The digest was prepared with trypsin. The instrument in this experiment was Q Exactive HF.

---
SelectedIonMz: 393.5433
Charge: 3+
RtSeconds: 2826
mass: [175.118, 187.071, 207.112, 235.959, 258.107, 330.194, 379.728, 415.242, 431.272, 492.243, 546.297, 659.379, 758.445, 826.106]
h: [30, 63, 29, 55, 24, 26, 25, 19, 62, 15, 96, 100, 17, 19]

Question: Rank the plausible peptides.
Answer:
#1 YADAVIDKQR	high
#2 YQEVLDKQR	very low
The evidence is split between these peptides.

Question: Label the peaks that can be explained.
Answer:
175.118  y1+
431.272  y3+
546.297  y4+
659.379  y5+
330.194  y5++
758.445  y6+
379.728  y6++
415.242  y7++
207.112  a2+
187.071  int AD
258.107  int ADA

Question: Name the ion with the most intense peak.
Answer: m/z 659.379, ion y5+, the last 5 residues (IDKQR), charge 1+.

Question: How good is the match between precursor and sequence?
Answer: The calculated m/z comes out at 393.5437, for an error of -0.9 ppm.